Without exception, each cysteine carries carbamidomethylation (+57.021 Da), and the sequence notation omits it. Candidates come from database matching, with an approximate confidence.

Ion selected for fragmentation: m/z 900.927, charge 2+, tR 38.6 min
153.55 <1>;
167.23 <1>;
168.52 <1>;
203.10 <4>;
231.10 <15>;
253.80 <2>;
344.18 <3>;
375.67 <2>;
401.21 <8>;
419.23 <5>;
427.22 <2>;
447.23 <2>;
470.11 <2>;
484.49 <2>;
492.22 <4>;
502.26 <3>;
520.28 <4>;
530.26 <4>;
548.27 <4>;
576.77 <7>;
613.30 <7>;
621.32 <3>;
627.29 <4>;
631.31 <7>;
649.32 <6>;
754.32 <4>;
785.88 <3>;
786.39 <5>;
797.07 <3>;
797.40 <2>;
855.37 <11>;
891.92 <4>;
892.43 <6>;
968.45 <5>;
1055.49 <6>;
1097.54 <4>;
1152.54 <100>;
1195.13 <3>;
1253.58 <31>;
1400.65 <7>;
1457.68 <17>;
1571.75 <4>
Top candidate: TELGFTPSITFDEGMR (prob. 0.99)
Modifications: none
Molecular formula: C79H121N19O27S
Monoisotopic mass: 1799.8400 Da
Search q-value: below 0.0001
Protein match: dTDP-glucose 4,6-dehydratase (rffG1, A0A0D8FY04)
Protein positions: 290-305
Order not shown by the fragments: T1-E2, F11-D12, E13-R16
Fragment assignments:
203.10: a2
231.10: b2
344.18: b3
419.23: internal LGFT
492.22: y4
520.28: a5
530.26: b5-H2O
548.27: b5
576.77: y10 2+
627.29: y11 2+
631.31: b6-H2O
649.32: b6
754.32: y6
785.88: y14 2+
855.37: y7
891.92: p-H2O 2+
892.43: p-NH3 2+
968.45: y8
1055.49: y9
1152.54: y10
1253.58: y11
1400.65: y12
1457.68: y13

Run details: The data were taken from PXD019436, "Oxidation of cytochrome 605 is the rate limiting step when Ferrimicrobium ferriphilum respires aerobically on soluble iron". The sample comes from Ferrimicrobium acidiphilum DSM 19497. Sample details: strain: DSM 19497; material: cells. The enzyme used for digestion was trypsin. MS/MS on Orbitrap Fusion, fragmentation by HCD.